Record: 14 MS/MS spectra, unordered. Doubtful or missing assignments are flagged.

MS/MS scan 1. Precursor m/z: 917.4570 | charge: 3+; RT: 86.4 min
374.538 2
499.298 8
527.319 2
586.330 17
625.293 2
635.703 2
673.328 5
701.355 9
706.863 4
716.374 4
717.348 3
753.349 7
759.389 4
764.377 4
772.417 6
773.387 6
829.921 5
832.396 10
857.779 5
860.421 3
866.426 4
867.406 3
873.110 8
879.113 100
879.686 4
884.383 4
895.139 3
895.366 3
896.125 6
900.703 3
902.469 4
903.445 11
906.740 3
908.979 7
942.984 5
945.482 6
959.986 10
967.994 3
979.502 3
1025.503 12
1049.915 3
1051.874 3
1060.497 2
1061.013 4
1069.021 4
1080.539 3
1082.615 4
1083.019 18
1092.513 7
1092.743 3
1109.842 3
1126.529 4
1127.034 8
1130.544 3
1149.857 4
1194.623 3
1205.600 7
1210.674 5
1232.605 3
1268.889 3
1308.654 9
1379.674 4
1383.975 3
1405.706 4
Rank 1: DPGEVRPDITHQSLLM(+15.99)LMDSPLNR (high, 90%)
Chemical formula: C116H192N34O39S2 | Species: Mus musculus
Ion assignments:
374.538 2 unassigned
499.298 8 y4
527.319 2 unassigned
586.330 17 y5
625.293 2 unassigned
635.703 2 unassigned
673.328 5 b12 2+
701.355 9 y6
706.863 4 unassigned
716.374 4 unassigned
717.348 3 unassigned
753.349 7 unassigned
759.389 4 unassigned
764.377 4 b14-H2O 2+
772.417 6 unassigned
773.387 6 b14 2+
829.921 5 b15 2+
832.396 10 y7
857.779 5 unassigned
860.421 3 unassigned
866.426 4 unassigned
867.406 3 unassigned
873.110 8 unassigned
879.113 100 y23 3+
879.686 4 unassigned
884.383 4 unassigned
895.139 3 unassigned
895.366 3 unassigned
896.125 6 parent-CH4SO 3+
900.703 3 unassigned
902.469 4 unassigned
903.445 11 b16 2+
906.740 3 unassigned
908.979 7 unassigned
942.984 5 y16 2+
945.482 6 y8
959.986 10 b17 2+
967.994 3 unassigned
979.502 3 unassigned
1025.503 12 b18 2+
1049.915 3 unassigned
1051.874 3 unassigned
1060.497 2 unassigned
1061.013 4 unassigned
1069.021 4 unassigned
1080.539 3 b10
1082.615 4 unassigned
1083.019 18 b19 2+
1092.513 7 y9
1092.743 3 unassigned
1109.842 3 unassigned
1126.529 4 b20 2+
1127.034 8 b20 2+ isotope
1130.544 3 unassigned
1149.857 4 unassigned
1194.623 3 unassigned
1205.600 7 y10
1210.674 5 unassigned
1232.605 3 y21-NH3 2+
1268.889 3 unassigned
1308.654 9 unassigned
1379.674 4 unassigned
1383.975 3 unassigned
1405.706 4 y12

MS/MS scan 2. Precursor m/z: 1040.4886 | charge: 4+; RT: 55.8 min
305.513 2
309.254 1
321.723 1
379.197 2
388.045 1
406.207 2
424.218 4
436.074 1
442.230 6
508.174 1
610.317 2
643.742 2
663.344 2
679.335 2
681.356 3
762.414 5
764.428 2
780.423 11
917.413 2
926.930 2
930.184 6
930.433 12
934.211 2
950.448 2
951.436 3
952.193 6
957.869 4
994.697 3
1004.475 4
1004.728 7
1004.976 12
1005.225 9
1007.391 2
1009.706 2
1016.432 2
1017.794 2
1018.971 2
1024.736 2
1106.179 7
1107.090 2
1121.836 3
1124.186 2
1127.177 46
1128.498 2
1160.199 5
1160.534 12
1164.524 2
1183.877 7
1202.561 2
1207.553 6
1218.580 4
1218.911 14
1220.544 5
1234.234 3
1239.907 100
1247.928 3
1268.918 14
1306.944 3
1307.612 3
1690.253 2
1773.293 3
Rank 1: SGPLSPAAVPGNQMPPRPPSGQSDSIM(+15.99)HPSM(+15.99)NQSSIAQDR (low, 45%) / SGPLSPAAVPGNQM(+15.99)PPRPPSGQSDSIM(+15.99)HPSMNQSSIAQDR (very low, 5%) / SGPLSPAAVPGNQM(+15.99)PPRPPSGQSDSIMHPSM(+15.99)NQSSIAQDR (very low, 5%) / none of these (low, 45%)
Positional isomers that this scan does not fully resolve.
Ion assignments, taking the likeliest candidate:
305.513 2 unassigned
309.254 1 unassigned
321.723 1 unassigned
379.197 2 unassigned
388.045 1 unassigned
406.207 2 unassigned
424.218 4 b5-H2O
436.074 1 unassigned
442.230 6 b5
508.174 1 unassigned
610.317 2 b7
643.742 2 unassigned
663.344 2 b8-H2O
679.335 2 unassigned
681.356 3 b8
762.414 5 b9-H2O
764.428 2 unassigned
780.423 11 b9
917.413 2 y16 2+
926.930 2 unassigned
930.184 6 unassigned
930.433 12 unassigned
934.211 2 unassigned
950.448 2 unassigned
951.436 3 y26 3+
952.193 6 unassigned
957.869 4 unassigned
994.697 3 unassigned
1004.475 4 y38 4+
1004.728 7 y38 4+ isotope
1004.976 12 y38 4+ 2nd isotope
1005.225 9 y38 4+ 3rd isotope
1007.391 2 unassigned
1009.706 2 unassigned
1016.432 2 unassigned
1017.794 2 unassigned
1018.971 2 unassigned
1024.736 2 unassigned
1106.179 7 unassigned
1107.090 2 unassigned
1121.836 3 unassigned
1124.186 2 unassigned
1127.177 46 y31 3+
1128.498 2 unassigned
1160.199 5 y32 3+
1160.534 12 y32 3+ isotope
1164.524 2 unassigned
1183.877 7 y33 3+
1202.561 2 unassigned
1207.553 6 y34 3+
1218.580 4 unassigned
1218.911 14 unassigned
1220.544 5 unassigned
1234.234 3 unassigned
1239.907 100 y35 3+
1247.928 3 unassigned
1268.918 14 y36 3+
1306.944 3 unassigned
1307.612 3 unassigned
1690.253 2 y31 2+
1773.293 3 unassigned

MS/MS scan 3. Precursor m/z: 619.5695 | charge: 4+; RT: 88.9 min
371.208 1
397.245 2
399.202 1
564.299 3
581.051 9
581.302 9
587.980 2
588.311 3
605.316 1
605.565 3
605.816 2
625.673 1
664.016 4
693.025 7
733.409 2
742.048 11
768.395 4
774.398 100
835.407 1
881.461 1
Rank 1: GPPFSDLASMQHFITLPHVQPR (high, 90%)
Chemical formula: C113H171N31O30S | Species: Mus musculus
Ion assignments:
371.208 1 a4
397.245 2 unassigned
399.202 1 b4
564.299 3 y14 3+
581.051 9 y20 4+
581.302 9 y20 4+ isotope
587.980 2 y15 3+
588.311 3 y15 3+ isotope
605.316 1 y21 4+
605.565 3 y21 4+ isotope
605.816 2 y21 4+ 2nd isotope
625.673 1 y16 3+
664.016 4 y17 3+
693.025 7 y18 3+
733.409 2 y6
742.048 11 y19 3+
768.395 4 unassigned
774.398 100 y20 3+
835.407 1 unassigned
881.461 1 y15 2+

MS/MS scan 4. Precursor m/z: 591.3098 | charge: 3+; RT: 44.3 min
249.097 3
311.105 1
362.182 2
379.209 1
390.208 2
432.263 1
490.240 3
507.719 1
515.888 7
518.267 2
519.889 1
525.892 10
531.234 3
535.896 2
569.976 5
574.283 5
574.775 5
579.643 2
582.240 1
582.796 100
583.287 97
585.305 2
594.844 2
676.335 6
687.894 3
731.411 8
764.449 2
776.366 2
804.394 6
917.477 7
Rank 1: M(+15.99)YSSVPVEVPLNHKR (high, 90%)
Chemical formula: C78H126N22O23S | Species: Mus musculus
Ion assignments:
249.097 3 unassigned
311.105 1 b2
362.182 2 unassigned
379.209 1 unassigned
390.208 2 unassigned
432.263 1 y7 2+
490.240 3 unassigned
507.719 1 unassigned
515.888 7 unassigned
518.267 2 unassigned
519.889 1 unassigned
525.892 10 unassigned
531.234 3 unassigned
535.896 2 unassigned
569.976 5 parent-CH4SO 3+
574.283 5 unassigned
574.775 5 unassigned
579.643 2 unassigned
582.240 1 unassigned
582.796 100 unassigned
583.287 97 unassigned
585.305 2 parent-H2O 3+
594.844 2 y10 2+
676.335 6 unassigned
687.894 3 y12 2+
731.411 8 y13 2+
764.449 2 y6
776.366 2 unassigned
804.394 6 unassigned
917.477 7 unassigned

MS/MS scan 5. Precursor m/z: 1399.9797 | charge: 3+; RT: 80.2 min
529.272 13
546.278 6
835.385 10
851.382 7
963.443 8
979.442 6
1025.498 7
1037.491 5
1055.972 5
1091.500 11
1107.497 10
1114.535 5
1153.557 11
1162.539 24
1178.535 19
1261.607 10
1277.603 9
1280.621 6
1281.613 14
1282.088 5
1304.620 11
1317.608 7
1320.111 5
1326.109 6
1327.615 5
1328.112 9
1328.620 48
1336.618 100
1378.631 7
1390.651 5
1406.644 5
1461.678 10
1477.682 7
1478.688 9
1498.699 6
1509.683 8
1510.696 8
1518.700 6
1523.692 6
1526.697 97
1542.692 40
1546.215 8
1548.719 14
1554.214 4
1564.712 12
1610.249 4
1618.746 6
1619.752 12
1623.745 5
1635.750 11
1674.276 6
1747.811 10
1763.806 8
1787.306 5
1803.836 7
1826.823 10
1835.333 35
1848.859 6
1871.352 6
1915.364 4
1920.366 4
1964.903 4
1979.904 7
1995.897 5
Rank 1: DRVSAPPGSSAQQNMPPQMMGGPIQASAEVAQQGTM(+15.99)WQGR (very high, 98%)
Chemical formula: C173H277N55O59S4 | Species: Mus musculus
Ion assignments:
529.272 13 b5
546.278 6 y4
835.385 10 unassigned
851.382 7 y7
963.443 8 unassigned
979.442 6 y8
1025.498 7 b11
1037.491 5 unassigned
1055.972 5 b20 2+
1091.500 11 unassigned
1107.497 10 y9
1114.535 5 y10-CH4SO
1153.557 11 b12
1162.539 24 unassigned
1178.535 19 y10
1261.607 10 unassigned
1277.603 9 y11
1280.621 6 unassigned
1281.613 14 b13
1282.088 5 b25 2+
1304.620 11 y25-CH4SO 2+
1317.608 7 b26 2+
1320.111 5 unassigned
1326.109 6 unassigned
1327.615 5 y25-H2O 2+
1328.112 9 y25-NH3 2+
1328.620 48 unassigned
1336.618 100 y25 2+
1378.631 7 b14-NH3
1390.651 5 unassigned
1406.644 5 y12
1461.678 10 unassigned
1477.682 7 y13
1478.688 9 y13 isotope
1498.699 6 a15
1509.683 8 b15-NH3
1510.696 8 b30 2+
1518.700 6 unassigned
1523.692 6 unassigned
1526.697 97 b15
1542.692 40 unassigned
1546.215 8 b31 2+
1548.719 14 unassigned
1554.214 4 unassigned
1564.712 12 y14
1610.249 4 b32 2+
1618.746 6 unassigned
1619.752 12 unassigned
1623.745 5 b16
1635.750 11 y15
1674.276 6 b33 2+
1747.811 10 unassigned
1763.806 8 y16
1787.306 5 unassigned
1803.836 7 unassigned
1826.823 10 b36 2+
1835.333 35 y35 2+
1848.859 6 b18
1871.352 6 unassigned
1915.364 4 unassigned
1920.366 4 unassigned
1964.903 4 unassigned
1979.904 7 b19
1995.897 5 unassigned

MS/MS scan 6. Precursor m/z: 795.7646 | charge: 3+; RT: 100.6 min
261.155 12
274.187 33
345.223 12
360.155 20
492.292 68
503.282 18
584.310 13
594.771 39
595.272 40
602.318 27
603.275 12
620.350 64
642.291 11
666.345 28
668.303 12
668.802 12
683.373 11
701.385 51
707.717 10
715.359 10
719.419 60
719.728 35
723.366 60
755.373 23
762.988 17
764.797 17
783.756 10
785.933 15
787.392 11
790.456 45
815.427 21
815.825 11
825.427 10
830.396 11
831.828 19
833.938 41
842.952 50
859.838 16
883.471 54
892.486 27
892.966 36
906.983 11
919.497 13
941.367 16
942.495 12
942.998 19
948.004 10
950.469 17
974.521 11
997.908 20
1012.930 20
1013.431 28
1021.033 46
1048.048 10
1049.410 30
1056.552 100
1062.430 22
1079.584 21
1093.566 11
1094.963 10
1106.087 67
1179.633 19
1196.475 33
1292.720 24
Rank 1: EVPLYVNGPPIISSEAVQFAVR (very high, 99%)
Chemical formula: C110H173N27O32 | Species: Mus musculus
Ion assignments:
261.155 12 unassigned
274.187 33 y2
345.223 12 y3
360.155 20 unassigned
492.292 68 y4
503.282 18 unassigned
584.310 13 b5-H2O
594.771 39 unassigned
595.272 40 unassigned
602.318 27 b5
603.275 12 unassigned
620.350 64 y5
642.291 11 unassigned
666.345 28 unassigned
668.303 12 unassigned
668.802 12 unassigned
683.373 11 b6-H2O
701.385 51 b6
707.717 10 unassigned
715.359 10 unassigned
719.419 60 y6
719.728 35 y20 3+
723.366 60 unassigned
755.373 23 unassigned
762.988 17 unassigned
764.797 17 unassigned
783.756 10 unassigned
785.933 15 y15 2+
787.392 11 unassigned
790.456 45 y7
815.427 21 b7
815.825 11 unassigned
825.427 10 unassigned
830.396 11 unassigned
831.828 19 unassigned
833.938 41 unassigned
842.952 50 y16 2+
859.838 16 unassigned
883.471 54 unassigned
892.486 27 y17 2+
892.966 36 unassigned
906.983 11 unassigned
919.497 13 y8
941.367 16 unassigned
942.495 12 unassigned
942.998 19 unassigned
948.004 10 unassigned
950.469 17 unassigned
974.521 11 unassigned
997.908 20 unassigned
1012.930 20 unassigned
1013.431 28 unassigned
1021.033 46 unassigned
1048.048 10 unassigned
1049.410 30 unassigned
1056.552 100 unassigned
1062.430 22 unassigned
1079.584 21 unassigned
1093.566 11 y10
1094.963 10 unassigned
1106.087 67 unassigned
1179.633 19 b11
1196.475 33 unassigned
1292.720 24 b12

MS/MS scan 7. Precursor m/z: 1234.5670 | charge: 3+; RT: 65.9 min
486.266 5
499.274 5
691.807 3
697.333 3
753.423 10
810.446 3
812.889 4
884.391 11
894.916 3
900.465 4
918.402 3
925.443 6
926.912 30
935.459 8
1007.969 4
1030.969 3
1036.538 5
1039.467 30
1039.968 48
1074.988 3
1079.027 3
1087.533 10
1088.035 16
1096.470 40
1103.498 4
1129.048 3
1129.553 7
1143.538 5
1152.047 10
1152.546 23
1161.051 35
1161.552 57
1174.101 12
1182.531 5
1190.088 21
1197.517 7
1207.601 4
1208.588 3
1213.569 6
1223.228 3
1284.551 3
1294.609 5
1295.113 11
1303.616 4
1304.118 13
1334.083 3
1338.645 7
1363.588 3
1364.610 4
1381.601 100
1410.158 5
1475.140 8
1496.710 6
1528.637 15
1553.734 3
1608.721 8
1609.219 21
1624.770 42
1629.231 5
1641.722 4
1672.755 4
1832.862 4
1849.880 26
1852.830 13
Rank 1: VRTEPGIGPEGNMGTGAPQPNLM(+15.99)PSTPDSGMYSPSR (high, 90%)
Chemical formula: C154H245N45O55S3 | Species: Mus musculus
Ion assignments:
486.266 5 b4
499.274 5 unassigned
691.807 3 unassigned
697.333 3 int PQPNLM(+15.99)
753.423 10 b7
810.446 3 b8
812.889 4 b17 2+
884.391 11 y8
894.916 3 y17-CH4SO 2+
900.465 4 unassigned
918.402 3 y17-NH3 2+
925.443 6 b19 2+
926.912 30 y17 2+
935.459 8 unassigned
1007.969 4 unassigned
1030.969 3 unassigned
1036.538 5 b10
1039.467 30 y19 2+
1039.968 48 y19 2+ isotope
1074.988 3 y20 2+
1079.027 3 b22-NH3 2+
1087.533 10 b22 2+
1088.035 16 b22 2+ isotope
1096.470 40 y10
1103.498 4 y21 2+
1129.048 3 unassigned
1129.553 7 unassigned
1143.538 5 unassigned
1152.047 10 b23-H2O 2+
1152.546 23 b23-NH3 2+
1161.051 35 b23 2+
1161.552 57 b23 2+ isotope
1174.101 12 unassigned
1182.531 5 y23 2+
1190.088 21 unassigned
1197.517 7 y11
1207.601 4 b12
1208.588 3 unassigned
1213.569 6 unassigned
1223.228 3 unassigned
1284.551 3 y12
1294.609 5 b26-H2O 2+
1295.113 11 b26-NH3 2+
1303.616 4 b26 2+
1304.118 13 b26 2+ isotope
1334.083 3 unassigned
1338.645 7 b13
1363.588 3 y13-H2O
1364.610 4 unassigned
1381.601 100 y13
1410.158 5 unassigned
1475.140 8 y29 2+
1496.710 6 b15
1528.637 15 y14
1553.734 3 b16
1608.721 8 y32 2+
1609.219 21 y32 2+ isotope
1624.770 42 b17
1629.231 5 unassigned
1641.722 4 y15
1672.755 4 unassigned
1832.862 4 b19-NH3
1849.880 26 b19
1852.830 13 y17

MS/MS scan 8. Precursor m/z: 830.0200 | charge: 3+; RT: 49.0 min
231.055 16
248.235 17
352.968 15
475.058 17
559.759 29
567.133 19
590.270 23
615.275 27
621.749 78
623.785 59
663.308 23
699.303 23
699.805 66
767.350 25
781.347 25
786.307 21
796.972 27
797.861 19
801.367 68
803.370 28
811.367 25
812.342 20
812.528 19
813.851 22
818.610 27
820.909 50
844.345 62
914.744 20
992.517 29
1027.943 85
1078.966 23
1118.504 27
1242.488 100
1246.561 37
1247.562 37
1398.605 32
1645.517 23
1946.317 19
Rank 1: RNSMTPNPGYQPSMNTSDM(+15.99)MGR (very low, 25%) / RNSMTPNPGYQPSMNTSDMM(+15.99)GR (very low, 20%) / RNSMTPNPGYQPSM(+15.99)NTSDMMGR (very low, 15%) / none of these (low, 40%)
Positional isomers that this scan does not fully resolve.
Ion assignments, taking the likeliest candidate:
231.055 16 unassigned
248.235 17 unassigned
352.968 15 unassigned
475.058 17 unassigned
559.759 29 b10 2+
567.133 19 unassigned
590.270 23 b5
615.275 27 b11-NH3 2+
621.749 78 y11 2+
623.785 59 b11 2+
663.308 23 b12-H2O 2+
699.303 23 unassigned
699.805 66 unassigned
767.350 25 unassigned
781.347 25 b14 2+
786.307 21 unassigned
796.972 27 unassigned
797.861 19 unassigned
801.367 68 b7
803.370 28 unassigned
811.367 25 unassigned
812.342 20 y15-CH4SO 2+
812.528 19 unassigned
813.851 22 unassigned
818.610 27 unassigned
820.909 50 unassigned
844.345 62 y15 2+
914.744 20 unassigned
992.517 29 unassigned
1027.943 85 unassigned
1078.966 23 unassigned
1118.504 27 b10
1242.488 100 y11
1246.561 37 b11
1247.562 37 b11 isotope
1398.605 32 unassigned
1645.517 23 unassigned
1946.317 19 unassigned

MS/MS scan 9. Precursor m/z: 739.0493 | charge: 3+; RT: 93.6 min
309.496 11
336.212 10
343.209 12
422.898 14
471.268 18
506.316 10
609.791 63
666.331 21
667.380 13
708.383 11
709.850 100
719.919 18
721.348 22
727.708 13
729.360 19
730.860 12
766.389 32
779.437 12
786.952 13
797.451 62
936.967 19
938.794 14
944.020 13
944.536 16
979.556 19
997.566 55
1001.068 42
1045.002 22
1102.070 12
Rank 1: SQVQQLISLPM(+15.99)WM(+15.99)GLQPAR (high, 90%)
Chemical formula: C97H159N27O28S2 | Species: Mus musculus
Ion assignments:
309.496 11 unassigned
336.212 10 unassigned
343.209 12 y3
422.898 14 unassigned
471.268 18 y4
506.316 10 unassigned
609.791 63 y10 2+
666.331 21 y11 2+
667.380 13 unassigned
708.383 11 unassigned
709.850 100 y12 2+
719.919 18 unassigned
721.348 22 unassigned
727.708 13 unassigned
729.360 19 unassigned
730.860 12 unassigned
766.389 32 y13 2+
779.437 12 b7-H2O
786.952 13 unassigned
797.451 62 b7
936.967 19 unassigned
938.794 14 unassigned
944.020 13 unassigned
944.536 16 unassigned
979.556 19 b9-H2O
997.566 55 b9
1001.068 42 unassigned
1045.002 22 unassigned
1102.070 12 unassigned

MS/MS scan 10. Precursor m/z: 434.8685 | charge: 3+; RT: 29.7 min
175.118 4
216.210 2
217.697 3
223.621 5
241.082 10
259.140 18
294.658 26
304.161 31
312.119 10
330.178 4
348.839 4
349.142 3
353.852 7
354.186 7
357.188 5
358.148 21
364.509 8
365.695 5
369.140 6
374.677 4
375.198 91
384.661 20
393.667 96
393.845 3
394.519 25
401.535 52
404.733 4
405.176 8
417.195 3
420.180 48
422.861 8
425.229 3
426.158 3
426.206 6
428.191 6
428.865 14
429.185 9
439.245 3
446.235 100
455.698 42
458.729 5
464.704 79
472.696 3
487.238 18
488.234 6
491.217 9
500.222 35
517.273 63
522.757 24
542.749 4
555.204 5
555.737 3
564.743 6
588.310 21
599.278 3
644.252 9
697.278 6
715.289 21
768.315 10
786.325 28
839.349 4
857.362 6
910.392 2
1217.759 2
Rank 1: EEAGGEAAAAAAER (very high, 99%)
Chemical formula: C51H83N17O23 | Species: Mus musculus
Ion assignments:
175.118 4 y1
216.210 2 unassigned
217.697 3 unassigned
223.621 5 y4 2+
241.082 10 b2-H2O
259.140 18 y5 2+
294.658 26 y6 2+
304.161 31 y2
312.119 10 b3-H2O
330.178 4 y7 2+
348.839 4 y12 3+
349.142 3 unassigned
353.852 7 unassigned
354.186 7 unassigned
357.188 5 y3-H2O
358.148 21 unassigned
364.509 8 unassigned
365.695 5 y8 2+
369.140 6 b4-H2O
374.677 4 unassigned
375.198 91 y3
384.661 20 unassigned
393.667 96 unassigned
393.845 3 unassigned
394.519 25 unassigned
401.535 52 unassigned
404.733 4 unassigned
405.176 8 unassigned
417.195 3 unassigned
420.180 48 unassigned
422.861 8 unassigned
425.229 3 unassigned
426.158 3 b5-H2O
426.206 6 unassigned
428.191 6 unassigned
428.865 14 parent-H2O 3+
429.185 9 unassigned
439.245 3 unassigned
446.235 100 y4
455.698 42 unassigned
458.729 5 y10 2+
464.704 79 unassigned
472.696 3 unassigned
487.238 18 y11 2+
488.234 6 unassigned
491.217 9 unassigned
500.222 35 unassigned
517.273 63 y5
522.757 24 y12 2+
542.749 4 unassigned
555.204 5 b6-H2O
555.737 3 unassigned
564.743 6 unassigned
588.310 21 y6
599.278 3 unassigned
644.252 9 b7
697.278 6 b8-H2O
715.289 21 b8
768.315 10 b9-H2O
786.325 28 b9
839.349 4 b10-H2O
857.362 6 b10
910.392 2 b11-H2O
1217.759 2 unassigned

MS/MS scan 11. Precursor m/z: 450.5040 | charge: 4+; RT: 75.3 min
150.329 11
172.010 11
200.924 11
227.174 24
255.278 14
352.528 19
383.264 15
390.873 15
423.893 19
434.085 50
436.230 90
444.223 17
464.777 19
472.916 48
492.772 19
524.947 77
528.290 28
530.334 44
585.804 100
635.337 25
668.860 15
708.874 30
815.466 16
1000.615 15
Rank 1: IIGVFVDALPHVPEHR (high, 90%)
Chemical formula: C84H131N23O21 | Species: Mus musculus
Ion assignments:
150.329 11 unassigned
172.010 11 unassigned
200.924 11 unassigned
227.174 24 b2
255.278 14 unassigned
352.528 19 y9 3+
383.264 15 b4
390.873 15 y10 3+
423.893 19 y11 3+
434.085 50 unassigned
436.230 90 y7 2+
444.223 17 unassigned
464.777 19 unassigned
472.916 48 y12 3+
492.772 19 y8 2+
524.947 77 y14 3+
528.290 28 y9 2+
530.334 44 b5
585.804 100 y10 2+
635.337 25 y11 2+
668.860 15 unassigned
708.874 30 y12 2+
815.466 16 b8
1000.615 15 unassigned

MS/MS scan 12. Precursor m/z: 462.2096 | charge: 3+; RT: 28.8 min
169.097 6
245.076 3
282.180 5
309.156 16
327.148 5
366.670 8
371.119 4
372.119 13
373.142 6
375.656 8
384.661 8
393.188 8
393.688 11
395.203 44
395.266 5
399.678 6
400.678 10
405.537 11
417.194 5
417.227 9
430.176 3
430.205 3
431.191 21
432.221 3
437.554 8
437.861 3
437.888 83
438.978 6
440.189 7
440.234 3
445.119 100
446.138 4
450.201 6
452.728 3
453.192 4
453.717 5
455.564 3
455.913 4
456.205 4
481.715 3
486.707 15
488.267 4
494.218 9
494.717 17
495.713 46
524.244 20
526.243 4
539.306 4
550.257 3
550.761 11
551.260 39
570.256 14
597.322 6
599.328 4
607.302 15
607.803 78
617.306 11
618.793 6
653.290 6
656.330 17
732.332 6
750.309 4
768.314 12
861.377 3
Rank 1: RLM(+15.99)AEDEEGYR (very high, 99%)
Chemical formula: C56H89N17O22S
Ion assignments:
169.097 6 unassigned
245.076 3 unassigned
282.180 5 unassigned
309.156 16 b5 2+
327.148 5 y5 2+
366.670 8 b6 2+
371.119 4 unassigned
372.119 13 unassigned
373.142 6 unassigned
375.656 8 y6-H2O 2+
384.661 8 y6 2+
393.188 8 unassigned
393.688 11 unassigned
395.203 44 y3
395.266 5 unassigned
399.678 6 unassigned
400.678 10 unassigned
405.537 11 unassigned
417.194 5 unassigned
417.227 9 b3
430.176 3 unassigned
430.205 3 unassigned
431.191 21 b7 2+
432.221 3 unassigned
437.554 8 unassigned
437.861 3 unassigned
437.888 83 unassigned
438.978 6 unassigned
440.189 7 unassigned
440.234 3 unassigned
445.119 100 unassigned
446.138 4 unassigned
450.201 6 unassigned
452.728 3 unassigned
453.192 4 unassigned
453.717 5 unassigned
455.564 3 unassigned
455.913 4 unassigned
456.205 4 parent-H2O 3+
481.715 3 unassigned
486.707 15 b8-H2O 2+
488.267 4 b4
494.218 9 unassigned
494.717 17 unassigned
495.713 46 b8 2+
524.244 20 y4
526.243 4 unassigned
539.306 4 unassigned
550.257 3 unassigned
550.761 11 unassigned
551.260 39 unassigned
570.256 14 unassigned
597.322 6 unassigned
599.328 4 unassigned
607.302 15 unassigned
607.803 78 unassigned
617.306 11 b5
618.793 6 unassigned
653.290 6 y5
656.330 17 unassigned
732.332 6 b6
750.309 4 y6-H2O
768.314 12 y6
861.377 3 b7

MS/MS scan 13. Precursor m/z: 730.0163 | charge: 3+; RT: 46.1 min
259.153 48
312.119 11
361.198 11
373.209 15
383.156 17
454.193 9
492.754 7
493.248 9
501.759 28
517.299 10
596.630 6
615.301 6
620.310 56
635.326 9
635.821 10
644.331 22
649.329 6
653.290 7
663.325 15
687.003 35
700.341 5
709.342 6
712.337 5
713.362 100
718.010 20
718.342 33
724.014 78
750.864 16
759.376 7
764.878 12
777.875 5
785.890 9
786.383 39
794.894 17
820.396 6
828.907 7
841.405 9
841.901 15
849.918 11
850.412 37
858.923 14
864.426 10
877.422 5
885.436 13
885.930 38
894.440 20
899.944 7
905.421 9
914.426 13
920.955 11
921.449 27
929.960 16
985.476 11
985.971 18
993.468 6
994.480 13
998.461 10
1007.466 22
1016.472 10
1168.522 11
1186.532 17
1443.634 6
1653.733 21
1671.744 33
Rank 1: EAEAAQATEREQEIDRWR (very high, 99%)
Chemical formula: C90H142N30O34 | Species: Mus musculus
Ion assignments:
259.153 48 y3 2+
312.119 11 b3-H2O
361.198 11 y2
373.209 15 y5 2+
383.156 17 b4-H2O
454.193 9 b5-H2O
492.754 7 y7-H2O 2+
493.248 9 y7-NH3 2+
501.759 28 y7 2+
517.299 10 y3
596.630 6 unassigned
615.301 6 y4-NH3
620.310 56 y15 3+
635.326 9 y9-H2O 2+
635.821 10 y9-NH3 2+
644.331 22 y9 2+
649.329 6 unassigned
653.290 7 b7-H2O
663.325 15 y16 3+
687.003 35 y17 3+
700.341 5 y10-NH3 2+
709.342 6 unassigned
712.337 5 unassigned
713.362 100 unassigned
718.010 20 unassigned
718.342 33 unassigned
724.014 78 parent-H2O 3+
750.864 16 y11-NH3 2+
759.376 7 y11 2+
764.878 12 unassigned
777.875 5 unassigned
785.890 9 y12-H2O 2+
786.383 39 y12-NH3 2+
794.894 17 y12 2+
820.396 6 unassigned
828.907 7 unassigned
841.405 9 unassigned
841.901 15 unassigned
849.918 11 y13-H2O 2+
850.412 37 y13-NH3 2+
858.923 14 y13 2+
864.426 10 unassigned
877.422 5 unassigned
885.436 13 y14-H2O 2+
885.930 38 y14-NH3 2+
894.440 20 y14 2+
899.944 7 unassigned
905.421 9 b16-H2O 2+
914.426 13 b16 2+
920.955 11 y15-H2O 2+
921.449 27 y15-NH3 2+
929.960 16 y15 2+
985.476 11 y7-NH3
985.971 18 y16-NH3 2+
993.468 6 unassigned
994.480 13 y16 2+
998.461 10 b17-H2O 2+
1007.466 22 b17 2+
1016.472 10 unassigned
1168.522 11 b11-H2O
1186.532 17 b11
1443.634 6 b13
1653.733 21 b15-H2O
1671.744 33 b15

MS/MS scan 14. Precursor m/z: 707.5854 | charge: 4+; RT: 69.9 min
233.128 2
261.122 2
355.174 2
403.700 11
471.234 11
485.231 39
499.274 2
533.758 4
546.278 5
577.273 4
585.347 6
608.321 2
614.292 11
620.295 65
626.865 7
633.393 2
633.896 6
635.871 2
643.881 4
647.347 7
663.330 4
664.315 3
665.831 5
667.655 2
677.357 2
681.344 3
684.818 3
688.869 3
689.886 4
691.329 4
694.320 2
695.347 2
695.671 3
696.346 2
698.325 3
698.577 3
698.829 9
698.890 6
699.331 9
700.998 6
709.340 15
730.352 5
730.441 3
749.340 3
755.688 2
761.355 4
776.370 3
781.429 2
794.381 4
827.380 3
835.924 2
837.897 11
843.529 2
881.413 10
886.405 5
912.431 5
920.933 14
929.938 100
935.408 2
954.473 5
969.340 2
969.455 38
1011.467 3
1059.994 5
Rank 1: ASHHIYPYPSSQEDEEWLRPVMR (high, 90%)
Chemical formula: C126H183N35O38S | Species: Mus musculus
Ion assignments:
233.128 2 int YP-CO
261.122 2 int YP
355.174 2 b6 2+
403.700 11 b7 2+
471.234 11 unassigned
485.231 39 b8 2+
499.274 2 unassigned
533.758 4 b9 2+
546.278 5 b5
577.273 4 b10 2+
585.347 6 unassigned
608.321 2 y9 2+
614.292 11 unassigned
620.295 65 y15 3+
626.865 7 unassigned
633.393 2 unassigned
633.896 6 unassigned
635.871 2 unassigned
643.881 4 unassigned
647.347 7 unassigned
663.330 4 unassigned
664.315 3 unassigned
665.831 5 y10 2+
667.655 2 unassigned
677.357 2 unassigned
681.344 3 a6
684.818 3 b12 2+
688.869 3 unassigned
689.886 4 unassigned
691.329 4 b6-H2O
694.320 2 unassigned
695.347 2 unassigned
695.671 3 unassigned
696.346 2 unassigned
698.325 3 unassigned
698.577 3 unassigned
698.829 9 unassigned
698.890 6 unassigned
699.331 9 unassigned
700.998 6 unassigned
709.340 15 b6
730.352 5 y11 2+
730.441 3 unassigned
749.340 3 b13 2+
755.688 2 unassigned
761.355 4 y18 3+
776.370 3 unassigned
781.429 2 unassigned
794.381 4 y12 2+
827.380 3 unassigned
835.924 2 unassigned
837.897 11 y13 2+
843.529 2 unassigned
881.413 10 y14 2+
886.405 5 unassigned
912.431 5 unassigned
920.933 14 y15-H2O 2+
929.938 100 y15 2+
935.408 2 unassigned
954.473 5 unassigned
969.340 2 unassigned
969.455 38 b8
1011.467 3 y16 2+
1059.994 5 y17 2+

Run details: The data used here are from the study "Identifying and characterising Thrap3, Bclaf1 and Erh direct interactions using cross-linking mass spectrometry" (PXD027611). Biological source: Mus musculus. Sample details: strain: mouse embryonic stem cells; material: nuclear extract; treatment: DSSO cross-linking; extract: anti-ARID1A immunoprecipitation, high-pH reversed-phase fractionated. The digestion used trypsin. MS/MS on Orbitrap Fusion Lumos, fragmentation by CID.